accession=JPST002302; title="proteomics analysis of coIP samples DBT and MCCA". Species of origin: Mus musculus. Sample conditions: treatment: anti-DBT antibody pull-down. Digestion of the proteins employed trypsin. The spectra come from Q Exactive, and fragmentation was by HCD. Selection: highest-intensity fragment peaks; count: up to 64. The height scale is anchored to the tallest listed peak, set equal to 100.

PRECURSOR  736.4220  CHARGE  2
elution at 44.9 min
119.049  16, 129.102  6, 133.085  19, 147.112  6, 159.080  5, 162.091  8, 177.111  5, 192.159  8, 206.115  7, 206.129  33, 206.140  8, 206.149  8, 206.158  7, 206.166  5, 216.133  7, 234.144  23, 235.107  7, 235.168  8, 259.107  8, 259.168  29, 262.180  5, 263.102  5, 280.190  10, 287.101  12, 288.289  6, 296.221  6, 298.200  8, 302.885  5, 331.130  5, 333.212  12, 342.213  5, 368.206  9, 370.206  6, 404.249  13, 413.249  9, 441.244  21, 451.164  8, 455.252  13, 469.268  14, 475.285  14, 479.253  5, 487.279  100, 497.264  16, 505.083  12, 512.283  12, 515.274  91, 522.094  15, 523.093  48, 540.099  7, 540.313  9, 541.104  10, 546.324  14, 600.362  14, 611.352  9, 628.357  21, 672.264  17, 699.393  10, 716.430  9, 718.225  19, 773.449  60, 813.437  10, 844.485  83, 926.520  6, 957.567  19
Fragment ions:
ion	m/z
y1 +K	147.11
y2 +S	234.14
y4 +VA	404.25
y5 +A	475.29
y8 +GAL	716.43
y10 +GA	844.49
y1-H2O	129.10
y2-H2O	216.13
y12-NH3++	515.27
Proposed peptide: AALAVMAGAGALAVASK
Reliability: fair
Neutral mass: 1470.829 Da